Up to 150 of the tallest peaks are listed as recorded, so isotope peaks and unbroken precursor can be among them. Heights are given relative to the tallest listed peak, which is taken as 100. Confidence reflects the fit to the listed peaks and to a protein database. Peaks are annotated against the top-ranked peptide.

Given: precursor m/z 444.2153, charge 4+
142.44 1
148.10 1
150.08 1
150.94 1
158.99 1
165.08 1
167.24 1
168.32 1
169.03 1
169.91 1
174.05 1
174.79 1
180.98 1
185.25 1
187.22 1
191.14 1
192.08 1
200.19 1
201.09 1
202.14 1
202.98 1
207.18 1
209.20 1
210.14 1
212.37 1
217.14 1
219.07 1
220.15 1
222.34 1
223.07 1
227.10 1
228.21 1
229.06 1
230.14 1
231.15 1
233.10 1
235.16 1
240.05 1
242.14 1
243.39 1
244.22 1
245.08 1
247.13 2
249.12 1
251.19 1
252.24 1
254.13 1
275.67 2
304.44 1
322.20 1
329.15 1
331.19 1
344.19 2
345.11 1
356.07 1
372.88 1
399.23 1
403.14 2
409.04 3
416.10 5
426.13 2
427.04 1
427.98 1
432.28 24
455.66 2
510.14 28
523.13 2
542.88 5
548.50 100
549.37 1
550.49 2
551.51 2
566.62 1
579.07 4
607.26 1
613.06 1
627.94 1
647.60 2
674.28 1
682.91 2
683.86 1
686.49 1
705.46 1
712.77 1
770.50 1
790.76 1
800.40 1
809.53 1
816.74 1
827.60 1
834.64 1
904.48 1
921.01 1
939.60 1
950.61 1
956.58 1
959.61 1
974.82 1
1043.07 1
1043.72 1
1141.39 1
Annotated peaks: 247.13 -> b(2); 426.13 -> y(10)-H2O(3+); 432.28 -> y(10)(3+); 455.66 -> y(11)(3+); 510.14 -> y(12)(3+); 548.50 -> y(13)(3+); 550.49 -> y(4); 579.07 -> y(9)(2+); 682.91 -> y(11)(2+)
Sequence: MDYAHLNLEHFFAR[+10.0083] (high, 99%)
PTMs: a heavy SILAC label on R14
Molecular formula: C75[13C]6H114N18[15N]4O21S
Calculated mass: 1772.8332 Da
Error: -0.6 ppm
Matched intensity: 77%
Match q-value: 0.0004
Observed mass: 1772.832 Da
Order not shown by the fragments: L6-H10, F11-R14

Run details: Taxonomy: Staphylococcus aureus subsp. aureus str. Newman. Proteolysis: trypsin. Low-resolution MS/MS; allow 0.5 m/z on fragment masses.